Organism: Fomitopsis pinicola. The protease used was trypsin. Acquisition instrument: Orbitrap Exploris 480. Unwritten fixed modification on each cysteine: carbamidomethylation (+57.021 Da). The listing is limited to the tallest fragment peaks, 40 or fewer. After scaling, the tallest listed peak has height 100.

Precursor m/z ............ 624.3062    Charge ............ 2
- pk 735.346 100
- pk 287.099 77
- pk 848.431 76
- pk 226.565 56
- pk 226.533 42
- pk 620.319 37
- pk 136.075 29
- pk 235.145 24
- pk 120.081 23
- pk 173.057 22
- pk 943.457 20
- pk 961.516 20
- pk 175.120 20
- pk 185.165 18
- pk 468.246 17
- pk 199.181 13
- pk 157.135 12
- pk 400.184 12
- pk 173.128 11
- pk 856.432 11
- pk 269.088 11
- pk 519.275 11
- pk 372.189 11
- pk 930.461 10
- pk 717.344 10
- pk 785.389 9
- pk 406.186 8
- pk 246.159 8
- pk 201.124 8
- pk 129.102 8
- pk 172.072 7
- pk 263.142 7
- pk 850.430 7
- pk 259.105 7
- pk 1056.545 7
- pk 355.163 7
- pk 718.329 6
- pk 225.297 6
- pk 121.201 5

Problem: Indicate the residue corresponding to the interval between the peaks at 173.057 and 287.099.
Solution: The gap equals 114.042 and corresponds to asparagine (N), which has a residue mass of 114.043.

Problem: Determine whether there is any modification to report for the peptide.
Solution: No modification to report.

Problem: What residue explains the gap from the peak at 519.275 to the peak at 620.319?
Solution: The two peaks differ by 101.044; this matches threonine (T), residue mass 101.048.

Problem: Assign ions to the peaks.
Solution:
175.120  y1 +R
246.159  y2 +A
406.186  y3 +C
519.275  y4 +L
620.319  y5 +T
735.346  y6 +D
848.431  y7 +L
961.516  y8 +L
173.057  b2 +DG
287.099  b3 +N
400.184  b4 +L
717.344  y6-H2O
718.329  y6-NH3
269.088  b3-H2O
259.105  a3
372.189  a4
172.072  GN internal

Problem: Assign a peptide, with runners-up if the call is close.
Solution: DGNLLDTLCAR, confident, 99%

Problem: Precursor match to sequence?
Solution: Error +0.2 ppm vs. calculated m/z 624.3061.

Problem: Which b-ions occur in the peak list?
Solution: b2, b3 and b4.

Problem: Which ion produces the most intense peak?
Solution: The identity of the m/z 735.346 peak is y6: the last 6 residues (DTLCAR), charge 1+.

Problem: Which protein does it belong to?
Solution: Saccharopine dehydrogenase [NADP(+), L-glutamate-forming] (DAEQUDRAFT_678450, A0A165LK28, Daedalea quercina), residues 635 to 645; it is shared, with other genes numbering 1.